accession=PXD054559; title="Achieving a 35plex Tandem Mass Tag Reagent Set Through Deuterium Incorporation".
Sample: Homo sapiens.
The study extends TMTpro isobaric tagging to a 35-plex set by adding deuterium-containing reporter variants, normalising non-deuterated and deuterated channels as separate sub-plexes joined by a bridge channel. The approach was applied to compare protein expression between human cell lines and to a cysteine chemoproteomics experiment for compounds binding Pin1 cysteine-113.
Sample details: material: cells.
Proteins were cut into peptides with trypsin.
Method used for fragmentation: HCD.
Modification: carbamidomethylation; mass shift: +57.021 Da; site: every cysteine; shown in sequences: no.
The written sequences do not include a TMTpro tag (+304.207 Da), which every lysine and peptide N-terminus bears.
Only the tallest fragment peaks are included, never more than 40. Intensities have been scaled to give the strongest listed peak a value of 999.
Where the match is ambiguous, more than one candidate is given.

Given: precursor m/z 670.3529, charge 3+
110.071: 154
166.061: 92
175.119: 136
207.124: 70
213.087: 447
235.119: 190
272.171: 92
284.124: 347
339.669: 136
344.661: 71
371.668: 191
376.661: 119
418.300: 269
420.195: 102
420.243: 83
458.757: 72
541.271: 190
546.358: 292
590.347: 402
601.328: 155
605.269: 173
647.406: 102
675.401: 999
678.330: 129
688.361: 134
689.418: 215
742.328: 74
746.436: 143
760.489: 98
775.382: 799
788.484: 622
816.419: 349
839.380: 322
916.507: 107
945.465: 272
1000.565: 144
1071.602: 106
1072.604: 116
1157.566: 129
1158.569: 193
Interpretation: LQELPDAVPHGEM[+15.9949]PR, 99%
PTMs: oxidation on M13
Elemental formula: C81[13C]7H142N22[15N]2O27S
Monoisotopic mass: 2008.0373 Da
Explained intensity: 73%
Bonds covered: 11 of 14
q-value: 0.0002
Protein match: DNA replication licensing factor MCM5 (MCM5, P33992)
Taxon: Homo sapiens
Order not shown by the fragments: P5-D6, G11-M13
Assigned peaks:
- 110.07: Imm-H
- 175.12: y1
- 207.12: internal PH-CO
- 213.09: internal PD
- 235.12: internal PH
- 272.17: y2
- 284.12: internal PDA
- 339.67: y6-CH4SO++
- 371.67: y6++
- 418.30: b1
- 420.20: y7++
- 541.27: y5-CH4SO
- 546.36: b2
- 605.27: y5
- 647.41: a3
- 675.40: b3
- 678.33: y6-CH4SO
- 742.33: y6
- 760.49: a4
- 775.38: y7-CH4SO
- 788.48: b4
- 839.38: y7
- 1000.57: b6
- 1071.60: b7
- 1072.60: b7 isotope
- 1157.57: y11-CH4SO
Probably co-isolated: DLGVGTSMEGASPLSER (3+), giving b3 590.35, y5 601.33, y6 688.36, b4 689.42, b5 746.44, y8 816.42, y9 945.47